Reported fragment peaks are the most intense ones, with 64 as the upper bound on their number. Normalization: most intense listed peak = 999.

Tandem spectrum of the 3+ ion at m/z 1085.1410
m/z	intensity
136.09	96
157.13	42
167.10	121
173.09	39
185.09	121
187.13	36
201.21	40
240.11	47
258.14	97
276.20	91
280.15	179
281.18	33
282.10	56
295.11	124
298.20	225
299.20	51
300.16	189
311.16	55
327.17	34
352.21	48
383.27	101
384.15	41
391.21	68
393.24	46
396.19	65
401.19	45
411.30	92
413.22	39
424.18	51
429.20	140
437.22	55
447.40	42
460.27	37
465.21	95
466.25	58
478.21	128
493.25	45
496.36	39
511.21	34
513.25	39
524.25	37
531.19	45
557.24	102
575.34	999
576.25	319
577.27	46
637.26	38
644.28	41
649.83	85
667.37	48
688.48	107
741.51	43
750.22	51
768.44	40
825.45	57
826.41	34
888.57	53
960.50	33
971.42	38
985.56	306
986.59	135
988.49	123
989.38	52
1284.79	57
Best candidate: S[Phospho]PQGLSDTGYSSDGISGS[Phospho]LGEIPSLIPSDEK (confidence 0.30); S[Phospho]PQGLSDTGYSSDGIS[Phospho]GSLGEIPSLIPSDEK (confidence 0.25); S[Phospho]PQGLSDTGYSS[Phospho]DGISGSLGEIPSLIPSDEK (confidence 0.15); S[Phospho]PQGLSDTGYS[Phospho]SDGISGSLGEIPSLIPSDEK (confidence 0.15); anything else (confidence 0.15)
Measured neutral mass: 3252.401 Da
Peaks accounted for (top candidate): Y immonium = 136.09, b2-H3PO4 = 167.10, y2-H2O = 258.14, y2 = 276.20, b3-H3PO4 = 295.11, b4-H3PO4 = 352.21, b7++ = 383.27, y3 = 391.21, b3 = 393.24, y4-H2O = 460.27, b5-H3PO4 = 465.21, y4 = 478.21, y9++ = 493.25, y5-H2O = 557.24, y5 = 575.34, y5 M+1 = 576.25, b7-H3PO4 = 667.37, y6 = 688.48, b8-H3PO4 = 768.44, b9-H3PO4 = 825.45, b9-H3PO4 M+1 = 826.41, y8 = 888.57, y9 = 985.56, y9 M+1 = 986.59, b10-H3PO4 = 988.49, b10-H3PO4 M+1 = 989.38, y12 = 1284.79

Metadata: Sample: Mus musculus. Which instrument? Orbitrap Fusion Lumos. Fragments were measured at unit resolution, so match them within 0.5 m/z.